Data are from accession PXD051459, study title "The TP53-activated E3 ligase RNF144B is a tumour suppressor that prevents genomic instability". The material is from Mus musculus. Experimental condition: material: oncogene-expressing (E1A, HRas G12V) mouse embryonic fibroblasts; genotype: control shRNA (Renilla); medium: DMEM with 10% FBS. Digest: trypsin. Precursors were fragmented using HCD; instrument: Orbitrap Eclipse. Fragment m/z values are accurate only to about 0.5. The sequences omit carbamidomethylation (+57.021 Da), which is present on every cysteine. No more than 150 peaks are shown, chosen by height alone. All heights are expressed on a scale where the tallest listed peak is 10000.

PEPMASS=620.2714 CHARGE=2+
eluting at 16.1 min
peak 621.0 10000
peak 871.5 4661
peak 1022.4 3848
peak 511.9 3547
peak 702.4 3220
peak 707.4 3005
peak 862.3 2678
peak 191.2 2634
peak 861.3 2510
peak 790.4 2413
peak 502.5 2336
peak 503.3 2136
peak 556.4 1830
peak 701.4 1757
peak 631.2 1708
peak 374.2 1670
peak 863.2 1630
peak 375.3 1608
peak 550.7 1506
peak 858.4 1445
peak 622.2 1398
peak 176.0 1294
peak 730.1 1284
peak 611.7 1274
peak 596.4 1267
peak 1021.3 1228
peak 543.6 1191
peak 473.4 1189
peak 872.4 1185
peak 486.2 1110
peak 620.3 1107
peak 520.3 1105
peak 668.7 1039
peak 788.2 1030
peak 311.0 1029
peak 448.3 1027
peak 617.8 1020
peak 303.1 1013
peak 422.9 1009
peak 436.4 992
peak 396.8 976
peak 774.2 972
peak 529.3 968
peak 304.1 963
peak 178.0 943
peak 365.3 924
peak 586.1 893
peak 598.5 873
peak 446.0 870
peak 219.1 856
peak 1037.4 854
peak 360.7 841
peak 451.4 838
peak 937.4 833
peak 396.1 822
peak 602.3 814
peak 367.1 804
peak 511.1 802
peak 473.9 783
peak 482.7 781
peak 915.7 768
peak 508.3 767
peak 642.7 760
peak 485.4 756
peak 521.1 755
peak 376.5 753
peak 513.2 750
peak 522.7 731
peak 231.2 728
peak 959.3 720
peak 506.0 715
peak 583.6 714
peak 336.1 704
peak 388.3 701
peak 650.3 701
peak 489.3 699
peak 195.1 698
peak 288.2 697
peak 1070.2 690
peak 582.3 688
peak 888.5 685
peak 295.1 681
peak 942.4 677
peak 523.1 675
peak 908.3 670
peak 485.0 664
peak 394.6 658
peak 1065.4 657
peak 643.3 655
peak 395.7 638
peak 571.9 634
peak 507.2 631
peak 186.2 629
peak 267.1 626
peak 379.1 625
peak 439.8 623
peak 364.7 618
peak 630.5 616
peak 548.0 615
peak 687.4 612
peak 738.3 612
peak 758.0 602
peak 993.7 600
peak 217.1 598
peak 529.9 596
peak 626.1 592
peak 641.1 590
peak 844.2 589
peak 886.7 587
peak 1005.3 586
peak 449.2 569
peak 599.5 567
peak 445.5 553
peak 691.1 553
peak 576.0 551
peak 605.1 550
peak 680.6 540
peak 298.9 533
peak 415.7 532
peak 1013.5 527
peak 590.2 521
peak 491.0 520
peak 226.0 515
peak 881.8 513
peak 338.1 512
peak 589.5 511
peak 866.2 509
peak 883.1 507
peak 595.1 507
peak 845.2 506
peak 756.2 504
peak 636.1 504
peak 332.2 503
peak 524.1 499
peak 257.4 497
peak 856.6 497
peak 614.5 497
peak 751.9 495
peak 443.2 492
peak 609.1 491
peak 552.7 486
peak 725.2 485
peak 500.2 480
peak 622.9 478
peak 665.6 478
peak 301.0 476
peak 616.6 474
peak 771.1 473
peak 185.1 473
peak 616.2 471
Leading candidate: AFCCAQQAQR, probability 99%
Mods: only the fixed ones
Formula: C49H78N18O16S2
Theoretical neutral mass: 1238.5285 Da
Bond coverage: 7 of 9
Source protein: Tonsoku-like protein (Tonsl, Q6NZL6)
Stretches of unproven order: A1-F2, A5-Q6
Assignments: 303.1 [y_2], 374.2 [y_3], 502.5 [y_4], 701.4 [y_6], 861.3 [y_7], 1021.3 [y_8], 219.1 [b_2], 379.1 [b_3], 738.3 [b_6], 866.2 [b_7], 937.4 [b_8], 1065.4 [b_9], 191.2 [a_2], 511.1 [a_4 or y_8++]